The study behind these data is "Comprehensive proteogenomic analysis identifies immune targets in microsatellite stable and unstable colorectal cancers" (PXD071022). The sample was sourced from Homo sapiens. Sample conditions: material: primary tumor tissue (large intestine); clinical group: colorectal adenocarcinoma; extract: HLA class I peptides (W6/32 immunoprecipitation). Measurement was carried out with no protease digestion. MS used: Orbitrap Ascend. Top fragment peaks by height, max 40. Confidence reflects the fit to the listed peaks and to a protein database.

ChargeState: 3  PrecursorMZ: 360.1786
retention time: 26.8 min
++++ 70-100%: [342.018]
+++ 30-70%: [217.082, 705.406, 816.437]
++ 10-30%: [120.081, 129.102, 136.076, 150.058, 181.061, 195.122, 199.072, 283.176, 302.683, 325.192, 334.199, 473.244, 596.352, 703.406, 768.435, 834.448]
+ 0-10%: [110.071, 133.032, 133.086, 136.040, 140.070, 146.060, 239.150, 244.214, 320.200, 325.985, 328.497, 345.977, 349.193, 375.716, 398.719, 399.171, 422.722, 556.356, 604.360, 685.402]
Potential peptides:
1) DEETVRKAM, probability 99%
Modifications: none
Elemental formula: C43H75N13O17S
Precursor error: +1.4 ppm
Share of listed intensity explained: 32%
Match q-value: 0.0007
Neutral mass: 1077.514 Da
Interpreted peaks: y1 (150.058), y3 (349.193), y5 (604.360), y5 2+ (302.683), y6 (705.406), y7 (834.448), y7-H2O (816.437), y8-H2O 2+ (473.244), a2 (217.082)